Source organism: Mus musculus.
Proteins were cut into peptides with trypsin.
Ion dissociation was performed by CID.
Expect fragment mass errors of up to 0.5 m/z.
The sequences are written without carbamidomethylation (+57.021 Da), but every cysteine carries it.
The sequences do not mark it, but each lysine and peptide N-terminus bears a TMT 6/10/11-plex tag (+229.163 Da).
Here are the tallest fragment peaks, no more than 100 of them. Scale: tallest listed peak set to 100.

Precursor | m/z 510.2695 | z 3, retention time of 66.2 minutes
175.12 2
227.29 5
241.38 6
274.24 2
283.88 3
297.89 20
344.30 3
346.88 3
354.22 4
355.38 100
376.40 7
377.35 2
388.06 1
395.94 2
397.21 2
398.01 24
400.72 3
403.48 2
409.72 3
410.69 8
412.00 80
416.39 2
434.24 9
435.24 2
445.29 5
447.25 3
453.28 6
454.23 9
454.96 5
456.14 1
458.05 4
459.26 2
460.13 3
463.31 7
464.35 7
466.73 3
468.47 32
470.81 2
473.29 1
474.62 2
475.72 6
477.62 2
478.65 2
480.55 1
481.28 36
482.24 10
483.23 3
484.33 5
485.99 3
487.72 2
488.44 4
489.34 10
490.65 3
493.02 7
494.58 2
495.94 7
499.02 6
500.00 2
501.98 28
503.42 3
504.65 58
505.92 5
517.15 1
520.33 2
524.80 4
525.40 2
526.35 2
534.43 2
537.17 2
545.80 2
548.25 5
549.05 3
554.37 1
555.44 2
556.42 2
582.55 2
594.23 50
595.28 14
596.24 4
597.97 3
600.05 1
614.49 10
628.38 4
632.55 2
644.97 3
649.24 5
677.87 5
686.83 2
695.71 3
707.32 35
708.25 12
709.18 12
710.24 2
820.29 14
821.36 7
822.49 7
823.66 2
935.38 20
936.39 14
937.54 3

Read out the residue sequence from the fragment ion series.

Precursor m/z 510.2695 at 3+ works out to 1527.787 Da neutral mass.

The y ions, taken from the C-terminus, build up from water plus a proton (19.018):
y1 175.12: +156.10 = R
y2 274.24: +99.12 = V
y3 434.24: +160.00 = C(+57.02)
y4 594.23: +159.99 = C(+57.02)
y5 707.32: +113.09 = L/I
y6 820.29: +112.97 = L/I
Interval from the last y ion to the full peptide (MH+): 708.50 = a stretch of undetermined residues

Start at 1.007 (a proton) and follow the b series from the N-terminus:
b1 344.30: +343.29 = N with the terminal +229.16
b2 481.28: +136.98 = H

From b 481.28, y 820.29 and the neutral mass: 228.23 = possibly D + L/I, or E + V, or M + P, or N + N (order not shown)

So far the sequence reads NH{228.23}LLCCVR, with masses in place of the unread parts. L = Leu or Ile.

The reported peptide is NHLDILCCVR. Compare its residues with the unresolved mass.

- LD: calculated 228.111, observed 228.23
Calculated mass 1527.785 Da; observed 1527.787 Da.

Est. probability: 0.99
Ions assigned: b(4)++ (355.38), b(5)++ (412.00), precursor-H2O+++ (504.65), y(4)+ (594.23), b(2)+ (481.28), y(5)+ (707.32), b(6)++ or y(7)++ (468.47), y(7)+ or b(6)+ (935.38), b(3)++ or y(4)++ (297.89), y(4)+ isotope (595.28), y(6)+ (820.29), y(5)+ isotope (708.25), b(2)+ isotope (482.24), y(3)+ (434.24), y(6)++ (410.69), y(6)+ isotope (821.36), a(2)+ (453.28), y(5)++ (354.22), y(8)++ (524.80), b(1)+ (344.30), y(2)+ (274.24), y(1)+ (175.12), y(3)+ isotope (435.24)